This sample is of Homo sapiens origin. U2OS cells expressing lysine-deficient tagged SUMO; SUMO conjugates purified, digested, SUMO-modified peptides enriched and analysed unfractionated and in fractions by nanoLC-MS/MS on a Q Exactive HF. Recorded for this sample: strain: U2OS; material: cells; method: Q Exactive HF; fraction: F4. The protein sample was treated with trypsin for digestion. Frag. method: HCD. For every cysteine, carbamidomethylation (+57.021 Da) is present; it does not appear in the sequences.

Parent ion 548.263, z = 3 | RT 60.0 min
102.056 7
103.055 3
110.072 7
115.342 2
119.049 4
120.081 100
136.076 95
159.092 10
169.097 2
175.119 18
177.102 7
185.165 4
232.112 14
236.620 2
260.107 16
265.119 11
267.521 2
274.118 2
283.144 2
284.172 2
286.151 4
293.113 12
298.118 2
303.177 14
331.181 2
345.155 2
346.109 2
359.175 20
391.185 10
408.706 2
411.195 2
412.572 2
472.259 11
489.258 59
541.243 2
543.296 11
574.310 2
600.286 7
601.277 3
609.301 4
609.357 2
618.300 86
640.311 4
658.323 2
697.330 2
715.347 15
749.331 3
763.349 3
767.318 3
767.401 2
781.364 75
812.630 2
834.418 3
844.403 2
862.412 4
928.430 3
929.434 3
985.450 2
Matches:
- CVVLADGFYEWQR: 99%
Monoisotopic mass: 1641.7610 Da
Backbone bonds with an ion: 11 of 12
Protein match: Abasic site processing protein HMCES (HMCES, Q96FZ2)
Precursor neutral mass: 1641.767 Da
Interpreted peaks: 102.056: immonium E | 120.081: immonium F | 136.076: immonium Y | 159.092: immonium W | 175.119: y1 | 232.112: a2 | 236.620: y3-NH3++ | 260.107: b2 | 265.119: internal-YE-CO | 286.151: y2-NH3 | 293.113: internal-YE | 303.177: y2 | 331.181: a3 | 359.175: b3 | 391.185: y5++ | 472.259: b4 | 489.258: y3 | 543.296: b5 | 600.286: y4-H2O | 601.277: y4-NH3 | 618.300: y4 | 640.311: b6-H2O | 658.323: b6 | 697.330: b7-H2O | 715.347: b7 | 763.349: y5-H2O | 781.364: y5 | 834.418: a8 | 844.403: b8-H2O | 862.412: b8 | 928.430: y6 | 985.450: y7